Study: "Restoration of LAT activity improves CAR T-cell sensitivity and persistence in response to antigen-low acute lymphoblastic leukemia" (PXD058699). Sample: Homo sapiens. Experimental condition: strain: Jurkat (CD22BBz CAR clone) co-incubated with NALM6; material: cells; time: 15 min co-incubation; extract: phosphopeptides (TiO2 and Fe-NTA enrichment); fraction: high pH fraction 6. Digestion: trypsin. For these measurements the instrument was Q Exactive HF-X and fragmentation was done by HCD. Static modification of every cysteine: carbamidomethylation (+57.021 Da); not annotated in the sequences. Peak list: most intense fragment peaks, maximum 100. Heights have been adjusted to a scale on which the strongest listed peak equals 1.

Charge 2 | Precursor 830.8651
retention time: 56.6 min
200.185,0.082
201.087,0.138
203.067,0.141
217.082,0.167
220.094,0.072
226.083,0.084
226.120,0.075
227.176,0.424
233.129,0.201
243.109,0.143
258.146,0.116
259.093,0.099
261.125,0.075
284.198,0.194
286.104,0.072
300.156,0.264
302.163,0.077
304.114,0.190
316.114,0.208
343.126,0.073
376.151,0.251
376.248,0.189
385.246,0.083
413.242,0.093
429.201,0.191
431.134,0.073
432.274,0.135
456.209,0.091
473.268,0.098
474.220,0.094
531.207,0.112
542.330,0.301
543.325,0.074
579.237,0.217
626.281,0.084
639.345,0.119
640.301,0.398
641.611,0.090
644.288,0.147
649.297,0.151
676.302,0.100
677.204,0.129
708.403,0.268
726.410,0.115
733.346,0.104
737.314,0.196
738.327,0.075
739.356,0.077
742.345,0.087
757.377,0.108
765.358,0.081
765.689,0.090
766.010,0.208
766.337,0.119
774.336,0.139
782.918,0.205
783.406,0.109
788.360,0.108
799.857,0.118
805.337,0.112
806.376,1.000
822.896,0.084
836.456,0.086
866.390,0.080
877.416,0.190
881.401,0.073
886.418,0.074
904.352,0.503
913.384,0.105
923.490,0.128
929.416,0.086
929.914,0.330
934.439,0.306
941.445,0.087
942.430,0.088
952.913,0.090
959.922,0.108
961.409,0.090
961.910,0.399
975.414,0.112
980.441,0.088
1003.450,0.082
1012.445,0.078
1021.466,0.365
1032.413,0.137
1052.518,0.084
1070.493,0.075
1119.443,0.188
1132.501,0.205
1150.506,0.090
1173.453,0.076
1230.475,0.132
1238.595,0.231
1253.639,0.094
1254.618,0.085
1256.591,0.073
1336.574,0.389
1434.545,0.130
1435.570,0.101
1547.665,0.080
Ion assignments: 806.376 = y7-H3PO4; 904.352 = y7; 227.176 = b2; 640.301 = y5; 1336.574 = y13-H3PO4; 1021.466 = y10-H3PO4; 934.439 = y9-H3PO4; 542.330 = y5-H3PO4; 300.156 = internal LGE; 316.114 = internal GEE; 284.198 = b3; 429.201 = internal LGEE; 877.416 = y8-H3PO4; 376.248 = y3; 1119.443 = y10; 1032.413 = y9; 1230.475 = y11-H2O; 1434.545 = y13; 757.377 = b8; 413.242 = b4; 1150.506 = y11-H3PO4; 385.246 = a4; 739.356 = b8-H2O; 226.120 = internal GAP
Plausible peptides:
- ILGEESGAPS[Phospho]PS[Phospho]PQK[Label:2H(4)]: 99%
Molecular formula: C64H103[2H]4N17O30P2 | Error: +3.6 ppm | Matched intensity: 40% | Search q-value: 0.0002 | Protein: Serine/threonine-protein kinase TAO2 (TAOK2, Q9UL54) | Location: 816-830 | Neutral mass: 1659.716 Da | Order taken from the database: G7-A8, P9-S10, P11-S12, P13-K15